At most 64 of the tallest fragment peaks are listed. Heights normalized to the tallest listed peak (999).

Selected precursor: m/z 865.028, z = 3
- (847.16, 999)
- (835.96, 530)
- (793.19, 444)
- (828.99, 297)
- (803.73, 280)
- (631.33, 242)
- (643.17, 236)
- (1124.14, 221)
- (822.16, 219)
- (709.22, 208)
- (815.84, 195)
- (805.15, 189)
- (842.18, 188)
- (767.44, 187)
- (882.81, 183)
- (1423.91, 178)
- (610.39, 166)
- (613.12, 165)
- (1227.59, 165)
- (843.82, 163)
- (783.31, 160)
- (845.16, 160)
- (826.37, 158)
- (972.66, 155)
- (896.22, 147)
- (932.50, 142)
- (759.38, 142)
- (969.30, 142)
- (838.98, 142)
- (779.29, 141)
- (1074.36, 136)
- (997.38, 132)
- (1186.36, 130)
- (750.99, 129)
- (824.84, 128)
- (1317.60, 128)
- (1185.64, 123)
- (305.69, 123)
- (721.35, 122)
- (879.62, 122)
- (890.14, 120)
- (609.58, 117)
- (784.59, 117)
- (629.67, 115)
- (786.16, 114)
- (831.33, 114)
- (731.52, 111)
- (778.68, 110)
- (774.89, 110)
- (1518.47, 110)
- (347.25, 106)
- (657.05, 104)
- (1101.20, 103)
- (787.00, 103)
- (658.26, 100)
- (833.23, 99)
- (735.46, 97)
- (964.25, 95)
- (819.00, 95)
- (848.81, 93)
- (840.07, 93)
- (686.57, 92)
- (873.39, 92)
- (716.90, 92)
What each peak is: {"347.25": "y3 +N(+0.98)GR", "631.33": "y7", "759.38": "y9 +GA", "610.39": "y14²⁺", "847.16": "y19²⁺", "1317.60": "b13", "824.84": "b17²⁺", "882.81": "b18²⁺ +D", "1124.14": "b25²⁺", "815.84": "b17-H2O²⁺", "873.39": "b18-H2O²⁺ or a9"}
Best match: (+229.16)-AAGGGDAGDDDDAGGC(+57.02)GDAGAGGAVN(+0.98)GR
Assignment confidence: likely

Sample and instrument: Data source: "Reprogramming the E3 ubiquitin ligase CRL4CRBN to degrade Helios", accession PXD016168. Sample source (organism): Homo sapiens. Experimental condition: run type: fraction series; strain: Jurkat; material: cells; health: T-cell acute lymphoblastic leukemia cell line; time: 4 hours; tmt channels: vehicle (DMSO) x3, ALV1 1 µM, ALV2 1 µM; fraction: 7. Proteins were subjected to digestion with trypsin. How were the spectra acquired? On Orbitrap Fusion Lumos, using CID. Low-resolution MS/MS; allow 0.5 m/z on fragment masses.